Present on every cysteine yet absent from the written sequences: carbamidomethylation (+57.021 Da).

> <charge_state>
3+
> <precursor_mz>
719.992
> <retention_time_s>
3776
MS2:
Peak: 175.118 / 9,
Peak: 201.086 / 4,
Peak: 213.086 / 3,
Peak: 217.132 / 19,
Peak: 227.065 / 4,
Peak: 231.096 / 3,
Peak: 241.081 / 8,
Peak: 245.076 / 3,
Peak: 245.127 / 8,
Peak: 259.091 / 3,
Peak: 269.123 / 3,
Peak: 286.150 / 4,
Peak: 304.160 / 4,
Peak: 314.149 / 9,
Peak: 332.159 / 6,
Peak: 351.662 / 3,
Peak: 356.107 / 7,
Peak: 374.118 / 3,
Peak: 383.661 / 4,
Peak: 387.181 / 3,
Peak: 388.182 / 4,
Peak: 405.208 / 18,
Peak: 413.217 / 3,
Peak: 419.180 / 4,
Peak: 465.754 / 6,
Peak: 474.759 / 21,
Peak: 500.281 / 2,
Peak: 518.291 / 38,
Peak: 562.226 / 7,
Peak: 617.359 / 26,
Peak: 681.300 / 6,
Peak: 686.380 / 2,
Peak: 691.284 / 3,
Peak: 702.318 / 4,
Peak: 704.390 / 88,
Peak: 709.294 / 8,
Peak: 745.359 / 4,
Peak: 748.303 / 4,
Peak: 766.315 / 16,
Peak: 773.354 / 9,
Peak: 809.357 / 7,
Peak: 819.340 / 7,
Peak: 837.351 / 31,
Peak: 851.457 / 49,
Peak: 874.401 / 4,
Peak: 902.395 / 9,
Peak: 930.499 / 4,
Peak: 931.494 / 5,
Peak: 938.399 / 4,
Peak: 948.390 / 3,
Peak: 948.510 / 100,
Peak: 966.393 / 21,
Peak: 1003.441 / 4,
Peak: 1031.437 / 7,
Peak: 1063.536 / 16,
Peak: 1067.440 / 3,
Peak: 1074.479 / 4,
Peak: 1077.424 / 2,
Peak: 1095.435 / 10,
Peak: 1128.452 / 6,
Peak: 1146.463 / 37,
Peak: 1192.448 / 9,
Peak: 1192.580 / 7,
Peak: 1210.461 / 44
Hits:
* EREM[Oxidation]FGAEEDPFSVLTER (99%)
PTMs: oxidation on M4
Calculated monoisotopic mass: 2156.9684 Da
Bond coverage: 15 of 17
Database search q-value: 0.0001
Stretches of unproven order: E1-R2, E3-M4
Interpreted peaks:
ion	m/z
y1	175.12
int(AE)	201.09
int(DP)	213.09
int(PF-CO)	217.13
int(ED-H2O)	227.07
int(TE)	231.10
int(EE-H2O)	241.08
int(ED)	245.08
int(PF)	245.13
int(EE)	259.09
b2-NH3	269.12
b2	286.15
y2	304.16
int(PFS-H2O)	314.15
int(PFS)	332.16
int(EED-H2O)	356.11
int(EED)	374.12
b6²⁺	383.66
y3-NH3	388.18
y3	405.21
b7²⁺	419.18
y8-H2O²⁺	465.75
y8²⁺	474.76
y4-H2O	500.28
y4	518.29
b4	562.23
y5	617.36
a5	681.30
y6-H2O	686.38
b5-H2O	691.28
b6-CH4SO	702.32
y6	704.39
b5	709.29
b6-H2O	748.30
b6	766.32
b7-CH4SO	773.35
a7	809.36
b7-H2O	819.34
b7	837.35
y7	851.46
b8-CH4SO	902.40
y8-H2O	930.50
a8	938.40
b8-H2O	948.39
y8	948.51
b8	966.39
b9-CH4SO	1031.44
y9	1063.54
a9	1067.44
b9-H2O	1077.42
b9	1095.44
b10-CH4SO	1146.46
b10-H2O	1192.45
y10	1192.58
b10	1210.46

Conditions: Protein cleavage by trypsin. Mass spectrometer Orbitrap Fusion Lumos, fragmentation HCD.